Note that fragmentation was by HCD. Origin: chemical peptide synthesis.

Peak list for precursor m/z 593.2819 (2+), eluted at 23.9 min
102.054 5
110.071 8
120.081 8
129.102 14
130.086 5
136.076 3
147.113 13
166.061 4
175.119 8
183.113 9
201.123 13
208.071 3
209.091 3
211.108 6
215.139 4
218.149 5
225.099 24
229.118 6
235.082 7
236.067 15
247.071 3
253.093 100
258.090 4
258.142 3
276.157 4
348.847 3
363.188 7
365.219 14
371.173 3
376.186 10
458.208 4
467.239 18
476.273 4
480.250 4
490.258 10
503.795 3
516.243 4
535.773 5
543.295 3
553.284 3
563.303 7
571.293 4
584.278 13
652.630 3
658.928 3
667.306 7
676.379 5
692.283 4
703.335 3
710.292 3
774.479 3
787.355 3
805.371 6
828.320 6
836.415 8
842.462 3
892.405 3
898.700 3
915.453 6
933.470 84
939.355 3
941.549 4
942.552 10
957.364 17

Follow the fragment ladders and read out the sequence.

Precursor neutral mass is 1184.549 Da (m/z 593.2819, charge state 2+).

y ladder, starting at 19.018 for water plus a proton, read from the C-terminus:
y1 147.113: +128.095 = K
y2 276.157: +129.044 = E
y3 363.188: +87.031 = S
y4 476.273: +113.085 = L/I
y5 563.303: +87.030 = S
y6 676.379: +113.076 = L/I
y7 836.415: +160.036 = C(+57.02)
y8 933.470: +97.055 = P
How far from the last y ion to MH+? 252.09 = a gap that fits D + H (order open)

b ladder from the N-terminus, baseline proton = 1.007:
b2 253.093: +252.086 = a gap that fits D + H (order open)
b? 710.292: +457.199 = unidentified residues

Combined: <252.086>PC(+57.02)LSLSEK. These steps give only the mass of each gap. L stands for leucine or isoleucine, which have the same mass.

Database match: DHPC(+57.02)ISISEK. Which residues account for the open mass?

252.086: DH, 252.086 by calculation
The peptide's calculated mass is 1184.550 Da.

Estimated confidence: 99%
Ion assignments: 102.05 -> E immonium, 110.07 -> H immonium, 129.10 -> y1-H2O, 130.09 -> y1-NH3, 147.11 -> y1, 183.11 -> int IS-H2O, 201.12 -> int IS, 225.10 -> a2, 235.08 -> b2-H2O, 253.09 -> b2, 258.09 -> int PC(+57.02), 258.14 -> y2-H2O, 276.16 -> y2, 363.19 -> y3, 371.17 -> int PC(+57.02)I, 458.21 -> int PC(+57.02)IS, 467.24 -> y8++, 476.27 -> y4, 535.77 -> y9++, 563.30 -> y5, 571.29 -> int PC(+57.02)ISI, 584.28 -> parent-H2O++, 676.38 -> y6, 692.28 -> b6-H2O, 710.29 -> b6, 805.37 -> b7-H2O, 836.42 -> y7, 892.41 -> b8-H2O, 915.45 -> y8-H2O, 933.47 -> y8